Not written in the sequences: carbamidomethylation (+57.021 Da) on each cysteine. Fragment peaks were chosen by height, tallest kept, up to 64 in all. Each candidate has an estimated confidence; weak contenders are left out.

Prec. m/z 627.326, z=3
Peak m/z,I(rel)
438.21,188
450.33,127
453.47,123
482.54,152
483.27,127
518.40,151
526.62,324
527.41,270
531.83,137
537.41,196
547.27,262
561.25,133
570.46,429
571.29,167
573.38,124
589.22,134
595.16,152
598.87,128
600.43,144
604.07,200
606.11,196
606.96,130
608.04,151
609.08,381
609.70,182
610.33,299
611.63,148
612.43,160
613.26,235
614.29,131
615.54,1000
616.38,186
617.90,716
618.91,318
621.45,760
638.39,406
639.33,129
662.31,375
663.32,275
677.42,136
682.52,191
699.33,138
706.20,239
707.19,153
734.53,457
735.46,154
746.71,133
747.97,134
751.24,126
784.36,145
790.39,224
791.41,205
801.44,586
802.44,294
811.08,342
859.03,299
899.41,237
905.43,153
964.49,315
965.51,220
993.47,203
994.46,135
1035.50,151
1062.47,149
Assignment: QMKEISQAYYTVYKK (very strong)
Molecular formula: C86H134N20O25S
Monoisotopic mass: 1878.9550 Da
Explained intensity: 26%
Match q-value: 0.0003
Protein match: Annexin A3 (Anxa3, O35639)
Location: 124-138
Annotated peaks:
438.21	y3
537.41	y4
638.39	y5
801.44	y6
964.49	y7
1035.50	y8
518.40	y8++
682.52	y11++
811.08	y13++
699.33	b6-H2O
621.45	prec-H2O+++
639.33	y5 isotope
802.44	y6 isotope
965.51	y7 isotope

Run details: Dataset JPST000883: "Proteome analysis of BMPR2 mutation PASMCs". Sampled organism(s): Mus musculus. Conditions of this sample: material: pulmonary artery smooth muscle cells; treatment: hypoxia. The protease here was trypsin. Run on Orbitrap Fusion ETD. Expect fragment mass errors of up to 0.5 m/z.